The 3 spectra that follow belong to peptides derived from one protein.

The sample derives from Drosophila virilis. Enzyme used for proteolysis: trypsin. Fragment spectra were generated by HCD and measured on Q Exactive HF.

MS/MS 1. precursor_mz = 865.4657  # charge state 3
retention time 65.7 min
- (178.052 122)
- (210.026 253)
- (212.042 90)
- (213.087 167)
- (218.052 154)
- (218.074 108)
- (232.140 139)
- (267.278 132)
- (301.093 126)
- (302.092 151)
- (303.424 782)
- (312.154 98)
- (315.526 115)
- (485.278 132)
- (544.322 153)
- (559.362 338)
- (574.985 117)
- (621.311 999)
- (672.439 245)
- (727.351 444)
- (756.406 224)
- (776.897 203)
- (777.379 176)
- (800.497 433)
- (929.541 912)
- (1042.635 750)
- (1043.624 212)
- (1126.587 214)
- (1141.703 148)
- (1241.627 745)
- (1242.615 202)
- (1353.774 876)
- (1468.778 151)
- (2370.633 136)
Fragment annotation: 232.140 y(2) +GR, 559.362 y(5) +TLL, 672.439 y(6) +L, 800.497 y(7) +Q, 929.541 y(8) +E, 1042.635 y(9) +L, 1141.703 y(10) +V, 1353.774 y(12) +PD, 1468.778 y(13) +D, 544.322 b(5), 756.406 b(7) +PD, 1126.587 b(10) +QLE, 1241.627 b(11) +D, 621.311 b(11)++, 727.351 b(13)++ +PD, 776.897 b(14)++ +V, 213.087 internal-PD, 312.154 internal-PDV
First choice: SATRKPDQLEDPDVLEQLTLLGR [99%]

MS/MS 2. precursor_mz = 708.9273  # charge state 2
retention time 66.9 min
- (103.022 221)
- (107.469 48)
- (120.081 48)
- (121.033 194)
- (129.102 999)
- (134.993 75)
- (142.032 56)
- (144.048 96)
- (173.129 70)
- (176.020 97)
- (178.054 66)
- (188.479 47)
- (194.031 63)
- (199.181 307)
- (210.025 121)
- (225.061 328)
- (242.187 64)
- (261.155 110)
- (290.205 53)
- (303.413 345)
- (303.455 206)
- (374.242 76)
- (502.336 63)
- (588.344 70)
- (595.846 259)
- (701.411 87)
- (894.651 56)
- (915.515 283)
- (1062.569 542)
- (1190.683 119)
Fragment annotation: 261.155 y(2) +NK, 374.242 y(3) +L, 588.344 y(5) +DV, 701.411 y(6) +L, 915.515 y(8) +DV, 1062.569 y(9) +F, 1190.683 y(10) +K, 595.846 y(10)++, 502.336 b(4), 129.102 y(1)-H2O, 199.181 a(2), 120.081 imm(F)
First choice: IIKFDVLDVLNK [99%]

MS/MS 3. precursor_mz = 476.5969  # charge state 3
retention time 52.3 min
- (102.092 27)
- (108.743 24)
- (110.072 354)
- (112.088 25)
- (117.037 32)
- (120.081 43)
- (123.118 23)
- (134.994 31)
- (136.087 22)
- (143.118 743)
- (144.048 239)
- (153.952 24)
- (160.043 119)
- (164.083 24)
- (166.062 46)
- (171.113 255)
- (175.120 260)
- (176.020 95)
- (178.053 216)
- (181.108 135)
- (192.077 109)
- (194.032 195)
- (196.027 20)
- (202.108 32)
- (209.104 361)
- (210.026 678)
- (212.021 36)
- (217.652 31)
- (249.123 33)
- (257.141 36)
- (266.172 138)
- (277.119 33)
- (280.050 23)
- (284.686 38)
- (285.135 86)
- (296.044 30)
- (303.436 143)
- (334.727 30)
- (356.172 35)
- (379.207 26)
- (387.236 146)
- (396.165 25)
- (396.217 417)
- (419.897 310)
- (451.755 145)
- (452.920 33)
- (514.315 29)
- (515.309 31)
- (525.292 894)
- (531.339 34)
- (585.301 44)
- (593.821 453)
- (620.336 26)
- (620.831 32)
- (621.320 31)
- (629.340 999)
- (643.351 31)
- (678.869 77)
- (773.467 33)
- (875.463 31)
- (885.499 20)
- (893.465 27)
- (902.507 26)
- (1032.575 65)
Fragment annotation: 175.120 y(1) +R, 531.339 y(4) +SLR, 266.172 y(4)++, 773.467 y(6) +LE, 387.236 y(6)++, 902.507 y(7) +E, 451.755 y(7)++, 525.292 y(8)++ +F, 593.821 y(9)++ +H, 396.217 y(9)+++, 629.340 y(10)++ +A, 419.897 y(10)+++, 678.869 y(11)++ +V, 452.920 y(11)+++, 171.113 b(2) +AV, 379.207 b(4) +AH, 514.315 y(4)-NH3, 643.351 y(5)-NH3, 620.336 y(10)-H2O++, 620.831 y(10)-NH3++, 143.118 a(2), 181.108 internal-AH-CO, 209.104 internal-AH, 249.123 internal-FE-CO, 257.141 internal-HF-CO, 277.119 internal-FE, 285.135 internal-HF, 356.172 internal-AHF, 110.072 imm(H), 112.088 imm(R-NH3), 120.081 imm(F)
First choice: AVAHFELESLRR [99%]

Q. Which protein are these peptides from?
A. [histone H3]-lysine(36) N-trimethyltransferase (Dvir\GJ13235, B4LGJ8).